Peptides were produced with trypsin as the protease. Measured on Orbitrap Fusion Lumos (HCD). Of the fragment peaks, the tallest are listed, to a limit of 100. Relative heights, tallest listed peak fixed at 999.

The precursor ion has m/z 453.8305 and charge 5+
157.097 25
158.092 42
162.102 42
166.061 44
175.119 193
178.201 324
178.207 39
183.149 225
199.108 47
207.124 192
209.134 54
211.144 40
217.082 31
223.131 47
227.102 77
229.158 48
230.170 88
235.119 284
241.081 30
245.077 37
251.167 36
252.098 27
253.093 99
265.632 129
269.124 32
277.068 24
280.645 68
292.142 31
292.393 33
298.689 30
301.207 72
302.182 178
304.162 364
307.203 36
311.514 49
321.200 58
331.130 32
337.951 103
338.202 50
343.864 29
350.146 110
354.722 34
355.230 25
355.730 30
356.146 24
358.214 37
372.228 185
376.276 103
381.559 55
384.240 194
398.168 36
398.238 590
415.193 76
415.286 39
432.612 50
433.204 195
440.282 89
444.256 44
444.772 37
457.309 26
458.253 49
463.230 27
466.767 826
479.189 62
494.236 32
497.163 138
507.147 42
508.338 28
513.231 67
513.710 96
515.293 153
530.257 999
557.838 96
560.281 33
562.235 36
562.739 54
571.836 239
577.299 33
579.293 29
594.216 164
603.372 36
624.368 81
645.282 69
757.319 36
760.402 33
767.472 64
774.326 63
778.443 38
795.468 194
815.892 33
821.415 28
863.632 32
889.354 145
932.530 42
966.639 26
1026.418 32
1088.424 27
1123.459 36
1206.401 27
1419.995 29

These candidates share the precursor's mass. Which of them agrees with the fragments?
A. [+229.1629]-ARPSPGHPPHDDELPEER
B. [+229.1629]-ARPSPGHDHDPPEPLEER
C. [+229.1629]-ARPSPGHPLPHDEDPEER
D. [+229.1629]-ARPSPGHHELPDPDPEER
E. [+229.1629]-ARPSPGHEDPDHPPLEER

[+229.1629]-ARPSPGHPLPHDEDPEER, option C.

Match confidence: very high, 99%
Peak annotations:
158.092 y1-NH3
175.119 y1
183.149 int(PL-CO)
199.108 int(PE-CO)
207.124 int(HP-CO)
211.144 int(PL)
217.082 int(DE-CO)
227.102 int(PE)
229.158 b2²⁺
230.170 intact tag
235.119 int(HP)
245.077 int(DE)
253.093 int(HD)
265.632 y4²⁺
292.142 int(PGH)
301.207 b1
304.162 y2
311.514 b7³⁺
321.200 b4²⁺
343.864 b8³⁺
350.146 int(PHD)
356.146 int(PEE)
381.559 b9³⁺
398.238 b6²⁺
415.193 y3-H2O
433.204 y3
440.282 b2-NH3
457.309 b2
458.253 b7-NH3²⁺
463.230 int(LPHD)
466.767 b7²⁺
479.189 int(PHDE)
497.163 int(HDED)
513.231 y4-NH3
513.710 y8²⁺
515.293 b8²⁺
530.257 y4
560.281 int(PLPHD)
562.235 y9²⁺
571.836 b9²⁺
579.293 b14³⁺
594.216 int(PHDED)
624.368 b4-NH3
645.282 y5
767.472 a6
774.326 y6
778.443 b6-NH3
795.468 b6
889.354 y7
932.530 b7
1026.418 y8
1123.459 y9